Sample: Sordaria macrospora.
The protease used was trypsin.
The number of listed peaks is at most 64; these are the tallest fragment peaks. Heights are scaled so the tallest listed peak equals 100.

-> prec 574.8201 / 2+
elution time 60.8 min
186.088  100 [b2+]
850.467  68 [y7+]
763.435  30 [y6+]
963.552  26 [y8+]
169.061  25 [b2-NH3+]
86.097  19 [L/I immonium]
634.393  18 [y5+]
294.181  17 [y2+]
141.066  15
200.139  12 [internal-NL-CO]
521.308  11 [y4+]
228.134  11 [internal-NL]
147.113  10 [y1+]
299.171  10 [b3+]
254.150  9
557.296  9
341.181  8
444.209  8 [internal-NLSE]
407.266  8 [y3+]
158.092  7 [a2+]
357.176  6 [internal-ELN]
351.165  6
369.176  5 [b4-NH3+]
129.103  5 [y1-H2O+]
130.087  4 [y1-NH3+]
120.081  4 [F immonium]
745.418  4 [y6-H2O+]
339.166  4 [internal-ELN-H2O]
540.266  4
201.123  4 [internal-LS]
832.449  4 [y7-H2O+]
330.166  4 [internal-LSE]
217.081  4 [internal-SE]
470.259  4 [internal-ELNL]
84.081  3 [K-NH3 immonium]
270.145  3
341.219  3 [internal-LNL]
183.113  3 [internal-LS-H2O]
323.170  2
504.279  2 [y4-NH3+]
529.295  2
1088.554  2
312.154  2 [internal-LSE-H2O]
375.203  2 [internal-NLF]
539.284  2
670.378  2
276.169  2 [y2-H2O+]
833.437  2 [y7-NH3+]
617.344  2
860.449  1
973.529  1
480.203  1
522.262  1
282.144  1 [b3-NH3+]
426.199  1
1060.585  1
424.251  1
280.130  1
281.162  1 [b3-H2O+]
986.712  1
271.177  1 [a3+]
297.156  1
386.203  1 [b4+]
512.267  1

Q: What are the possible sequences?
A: ANLSELNLFK
Est. probability: 99%
Lower-ranked matches: none in contention

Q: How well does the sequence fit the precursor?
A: A theoretical m/z of 574.8191 puts the error at +1.7 ppm.

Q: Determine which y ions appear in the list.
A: y1, y2, y3, y4, y5, y6, y7 and y8.

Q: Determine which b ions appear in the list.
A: b2, b3 and b4.

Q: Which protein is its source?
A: Amidase domain-containing protein (SMACR_07005, A0A8S8ZT19), residues 210 to 219.